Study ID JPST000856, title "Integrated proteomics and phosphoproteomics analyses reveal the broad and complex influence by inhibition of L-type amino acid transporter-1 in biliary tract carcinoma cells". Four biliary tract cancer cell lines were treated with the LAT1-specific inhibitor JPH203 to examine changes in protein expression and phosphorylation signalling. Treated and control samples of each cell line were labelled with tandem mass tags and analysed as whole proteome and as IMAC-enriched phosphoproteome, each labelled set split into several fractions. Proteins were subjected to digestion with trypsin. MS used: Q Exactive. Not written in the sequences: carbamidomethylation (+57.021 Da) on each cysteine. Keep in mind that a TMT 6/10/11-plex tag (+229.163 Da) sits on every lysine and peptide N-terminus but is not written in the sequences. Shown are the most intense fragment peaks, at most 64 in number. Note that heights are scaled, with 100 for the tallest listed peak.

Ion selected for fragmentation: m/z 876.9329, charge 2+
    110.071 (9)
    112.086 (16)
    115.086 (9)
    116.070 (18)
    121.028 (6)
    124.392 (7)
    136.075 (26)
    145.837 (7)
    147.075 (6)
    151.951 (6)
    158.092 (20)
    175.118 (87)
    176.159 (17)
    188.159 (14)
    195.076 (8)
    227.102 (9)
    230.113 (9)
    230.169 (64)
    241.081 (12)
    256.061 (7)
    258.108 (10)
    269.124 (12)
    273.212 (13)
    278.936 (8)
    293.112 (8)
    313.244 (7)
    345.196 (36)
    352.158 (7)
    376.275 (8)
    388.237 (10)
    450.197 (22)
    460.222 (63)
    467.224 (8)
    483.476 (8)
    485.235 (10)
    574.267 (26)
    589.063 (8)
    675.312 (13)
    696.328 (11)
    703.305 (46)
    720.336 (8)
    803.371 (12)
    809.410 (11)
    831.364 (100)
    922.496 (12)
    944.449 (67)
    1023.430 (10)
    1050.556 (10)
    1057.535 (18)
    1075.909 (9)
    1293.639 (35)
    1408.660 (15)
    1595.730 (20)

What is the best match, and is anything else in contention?
  DDNEQLITQYER	99%

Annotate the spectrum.
Imm-R-NH3	112.086
Imm-Y	136.075
y1-NH3	158.092
y1	175.118
internal TQ	230.113
cleaved tag	230.169
internal EQ	258.108
internal YE	293.112
b1	345.196
y3-NH3	450.197
b2	460.222
y3	467.224
internal NEQL	485.235
b3	574.267
a4	675.312
y5	696.328
b4	703.305
a5	803.371
y6	809.410
b5	831.364
y7	922.496
b6	944.449
y8	1050.556
b7	1057.535
y10	1293.639
y11	1408.660

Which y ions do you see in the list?
y1, y3, y5, y6, y7, y8, y10 and y11.

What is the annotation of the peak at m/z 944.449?
m/z 944.449 is assigned as b6, that is, the first 6 residues (DDNEQL), charge 1+.

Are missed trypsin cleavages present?
No.